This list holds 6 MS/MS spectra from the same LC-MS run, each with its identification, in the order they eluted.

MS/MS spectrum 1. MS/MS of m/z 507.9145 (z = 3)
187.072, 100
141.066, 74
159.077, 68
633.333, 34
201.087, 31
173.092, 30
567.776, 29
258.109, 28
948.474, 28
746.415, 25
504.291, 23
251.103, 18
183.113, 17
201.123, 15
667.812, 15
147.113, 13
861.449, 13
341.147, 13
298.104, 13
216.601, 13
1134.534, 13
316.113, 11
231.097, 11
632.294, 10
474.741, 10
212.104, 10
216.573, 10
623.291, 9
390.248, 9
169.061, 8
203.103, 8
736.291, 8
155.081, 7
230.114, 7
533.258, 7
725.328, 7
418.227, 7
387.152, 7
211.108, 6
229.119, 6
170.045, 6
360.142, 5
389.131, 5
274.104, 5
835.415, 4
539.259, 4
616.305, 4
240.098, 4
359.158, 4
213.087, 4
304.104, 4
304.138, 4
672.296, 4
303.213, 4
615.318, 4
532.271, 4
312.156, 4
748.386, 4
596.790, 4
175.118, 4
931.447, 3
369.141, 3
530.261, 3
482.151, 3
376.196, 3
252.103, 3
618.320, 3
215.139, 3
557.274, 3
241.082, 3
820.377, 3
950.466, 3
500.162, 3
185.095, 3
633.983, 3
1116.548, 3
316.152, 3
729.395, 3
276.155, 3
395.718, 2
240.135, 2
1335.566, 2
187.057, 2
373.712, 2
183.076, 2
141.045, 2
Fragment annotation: 147.11 is y_1 | 201.12 is a_2 | 211.11 is b_2-H2O | 229.12 is b_2 | 276.16 is y_2 | 312.16 is b_3-H2O | 418.23 is y_4 | 532.27 is y_10²⁺ | 533.26 is y_5 | 596.79 is y_11²⁺ | 748.39 is y_7 | 835.42 is y_8
Likeliest peptide: EVTEEVSSKDAAEK
P(correct): 90%

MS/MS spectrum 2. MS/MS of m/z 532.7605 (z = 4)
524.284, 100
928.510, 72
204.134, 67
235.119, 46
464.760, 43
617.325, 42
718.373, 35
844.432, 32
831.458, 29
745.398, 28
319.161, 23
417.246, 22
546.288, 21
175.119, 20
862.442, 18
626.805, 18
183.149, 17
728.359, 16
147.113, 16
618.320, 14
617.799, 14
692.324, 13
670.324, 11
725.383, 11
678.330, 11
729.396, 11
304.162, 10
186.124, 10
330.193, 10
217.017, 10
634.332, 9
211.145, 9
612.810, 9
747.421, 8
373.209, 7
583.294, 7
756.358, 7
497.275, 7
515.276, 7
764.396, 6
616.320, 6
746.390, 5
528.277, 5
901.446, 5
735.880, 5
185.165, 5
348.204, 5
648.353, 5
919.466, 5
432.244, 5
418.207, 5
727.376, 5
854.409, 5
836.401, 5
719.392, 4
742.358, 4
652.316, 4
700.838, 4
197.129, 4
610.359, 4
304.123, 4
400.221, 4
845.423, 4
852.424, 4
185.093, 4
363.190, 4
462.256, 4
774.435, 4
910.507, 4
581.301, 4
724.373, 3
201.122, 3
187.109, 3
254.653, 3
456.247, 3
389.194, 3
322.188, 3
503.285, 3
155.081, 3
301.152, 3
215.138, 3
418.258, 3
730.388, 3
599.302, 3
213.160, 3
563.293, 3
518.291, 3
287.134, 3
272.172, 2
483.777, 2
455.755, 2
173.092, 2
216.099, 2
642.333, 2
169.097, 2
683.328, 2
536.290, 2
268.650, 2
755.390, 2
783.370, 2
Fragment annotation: 175.12 is y_1 | 268.65 is b_4²⁺ | 287.13 is y_2-NH3 | 304.16 is y_2 | 389.19 is b_9³⁺ | 400.22 is y_3-NH3 | 417.25 is y_3 | 418.21 is b_10³⁺ | 528.28 is y_4-H2O | 536.29 is b_4 | 546.29 is y_4 | 583.29 is b_9²⁺ | 617.33 is y_5 | 617.80 is b_10-H2O²⁺ | 626.81 is b_10²⁺ | 683.33 is b_11-H2O²⁺ | 692.32 is b_11²⁺ | 727.38 is y_6-H2O | 728.36 is y_6-NH3 | 756.36 is b_12²⁺ | 783.37 is b_13-NH3²⁺
Likeliest peptide: LREHSEREQSMQAELER
P(correct): 99%
Further peaks fit a co-eluting peptide: HPITNAIDGK (2+), giving 147.11 is y_1 | 204.13 is y_2 | 235.12 is b_2 | 319.16 is y_3 | 348.20 is b_3 | 432.24 is y_4 | 503.29 is y_5 | 563.29 is b_5 | 634.33 is b_6 | 718.37 is y_7 | 831.46 is y_8 | 862.44 is b_8 | 919.47 is b_9 | 928.51 is y_9

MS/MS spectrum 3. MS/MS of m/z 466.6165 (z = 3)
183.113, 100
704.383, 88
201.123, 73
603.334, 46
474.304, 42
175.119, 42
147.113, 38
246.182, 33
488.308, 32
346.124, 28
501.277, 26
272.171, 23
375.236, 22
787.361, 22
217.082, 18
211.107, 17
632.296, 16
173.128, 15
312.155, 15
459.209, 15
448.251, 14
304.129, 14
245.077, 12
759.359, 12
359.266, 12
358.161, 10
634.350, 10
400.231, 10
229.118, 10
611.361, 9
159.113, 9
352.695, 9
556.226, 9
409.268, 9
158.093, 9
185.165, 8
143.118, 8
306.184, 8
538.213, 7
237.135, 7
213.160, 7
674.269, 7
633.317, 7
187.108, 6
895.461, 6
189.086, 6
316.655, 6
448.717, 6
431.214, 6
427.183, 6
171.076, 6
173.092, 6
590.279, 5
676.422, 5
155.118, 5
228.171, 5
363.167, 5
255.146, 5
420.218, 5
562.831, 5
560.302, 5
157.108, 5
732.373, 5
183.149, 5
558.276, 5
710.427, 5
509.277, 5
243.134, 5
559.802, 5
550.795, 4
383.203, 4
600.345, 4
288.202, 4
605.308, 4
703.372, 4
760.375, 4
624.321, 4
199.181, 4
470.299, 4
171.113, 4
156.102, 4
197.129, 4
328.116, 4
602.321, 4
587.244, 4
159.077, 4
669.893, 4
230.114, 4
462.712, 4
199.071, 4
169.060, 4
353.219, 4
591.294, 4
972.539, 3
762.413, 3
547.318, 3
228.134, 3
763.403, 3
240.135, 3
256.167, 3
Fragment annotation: 157.11 is b_2²⁺ | 158.09 is y_1-NH3 | 175.12 is y_1 | 409.27 is b_3-NH3 | 448.25 is y_4 | 547.32 is y_5 | 562.83 is b_11²⁺ | 634.35 is y_6 | 676.42 is b_6-NH3 | 762.41 is y_8 | 972.54 is y_10
Likeliest peptide: RRLPLGASVSSVR
P(correct): 90%
Further peaks fit a co-eluting peptide: RPELLTHSTTEVTQPR (4+), giving 272.17 is y_2 | 383.20 is b_3 | 400.23 is y_3 | 501.28 is y_4 | 600.35 is y_5

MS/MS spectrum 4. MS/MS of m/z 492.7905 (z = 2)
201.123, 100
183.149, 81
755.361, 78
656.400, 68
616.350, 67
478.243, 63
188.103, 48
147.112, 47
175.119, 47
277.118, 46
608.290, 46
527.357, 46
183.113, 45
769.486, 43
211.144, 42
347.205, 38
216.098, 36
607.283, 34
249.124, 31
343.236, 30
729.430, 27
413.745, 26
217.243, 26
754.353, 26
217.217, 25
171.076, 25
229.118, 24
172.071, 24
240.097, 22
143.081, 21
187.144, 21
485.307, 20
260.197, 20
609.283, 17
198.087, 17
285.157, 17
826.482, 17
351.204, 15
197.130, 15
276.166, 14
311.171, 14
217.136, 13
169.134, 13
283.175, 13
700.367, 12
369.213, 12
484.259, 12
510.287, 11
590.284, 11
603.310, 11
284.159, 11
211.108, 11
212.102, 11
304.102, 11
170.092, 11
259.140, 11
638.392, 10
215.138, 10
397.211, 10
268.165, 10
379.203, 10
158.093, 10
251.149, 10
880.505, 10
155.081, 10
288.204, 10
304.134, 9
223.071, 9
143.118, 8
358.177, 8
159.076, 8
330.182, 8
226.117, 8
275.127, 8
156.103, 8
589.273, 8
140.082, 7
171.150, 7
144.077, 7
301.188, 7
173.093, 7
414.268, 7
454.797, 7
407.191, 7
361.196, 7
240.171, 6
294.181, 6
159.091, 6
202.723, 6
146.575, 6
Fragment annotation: 147.11 is y_1 | 188.10 is a_2 | 198.09 is b_2-H2O | 216.10 is b_2 | 260.20 is y_2 | 301.19 is a_3 | 311.17 is b_3-H2O | 527.36 is y_5 | 638.39 is y_6-H2O | 656.40 is y_6 | 769.49 is y_7
Likeliest peptide: NTIEGPIIK
P(correct): 98%
Further peaks fit a co-eluting peptide: EVFEMATR (2+), giving 175.12 is y_1 | 229.12 is b_2 | 276.17 is y_2 | 347.21 is y_3 | 478.24 is y_4 | 607.28 is y_5 | 754.35 is y_6

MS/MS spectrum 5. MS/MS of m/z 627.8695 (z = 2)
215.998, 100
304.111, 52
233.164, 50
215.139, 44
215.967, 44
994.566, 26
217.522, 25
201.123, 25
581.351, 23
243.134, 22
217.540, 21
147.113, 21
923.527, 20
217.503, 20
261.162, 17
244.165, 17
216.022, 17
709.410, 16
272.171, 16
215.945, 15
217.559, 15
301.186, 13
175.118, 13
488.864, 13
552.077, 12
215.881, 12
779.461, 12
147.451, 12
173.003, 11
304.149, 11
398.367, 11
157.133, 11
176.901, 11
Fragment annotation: 175.12 is y_1 | 233.16 is a_2 | 261.16 is b_2 | 581.35 is y_5 | 709.41 is y_6 | 923.53 is y_8 | 994.57 is y_9
Likeliest peptide: FIATLQHLVGR
P(correct): 99%

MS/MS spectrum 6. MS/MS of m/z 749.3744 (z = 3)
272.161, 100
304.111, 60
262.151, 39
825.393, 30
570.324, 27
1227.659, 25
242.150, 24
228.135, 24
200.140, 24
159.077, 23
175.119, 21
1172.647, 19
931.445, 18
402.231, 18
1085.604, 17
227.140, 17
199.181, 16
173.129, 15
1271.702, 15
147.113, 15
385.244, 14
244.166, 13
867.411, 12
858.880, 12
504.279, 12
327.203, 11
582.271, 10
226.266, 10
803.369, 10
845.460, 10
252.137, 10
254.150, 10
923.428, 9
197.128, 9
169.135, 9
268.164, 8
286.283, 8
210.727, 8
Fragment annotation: 159.08 is b_2 | 175.12 is y_1 | 244.17 is a_3 | 254.15 is b_3-H2O | 262.15 is y_2 | 272.16 is b_3 | 385.24 is b_4 | 504.28 is y_4 | 867.41 is y_14²⁺ | 931.45 is y_15²⁺
Likeliest peptide: TGLLQQEEMEAQLRDLESR
P(correct): 90%

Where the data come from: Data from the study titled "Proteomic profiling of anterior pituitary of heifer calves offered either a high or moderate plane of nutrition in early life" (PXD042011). Species sampled: Bos taurus. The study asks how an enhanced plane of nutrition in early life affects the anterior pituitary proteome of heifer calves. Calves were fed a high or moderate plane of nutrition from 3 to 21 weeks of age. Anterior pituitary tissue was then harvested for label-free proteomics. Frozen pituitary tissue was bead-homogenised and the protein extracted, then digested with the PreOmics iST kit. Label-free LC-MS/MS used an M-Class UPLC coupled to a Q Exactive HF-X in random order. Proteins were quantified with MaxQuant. Experimental condition: material: anterior pituitary; time: 21 weeks of age. Proteolysis was carried out with trypsin. The fragmentation method was HCD.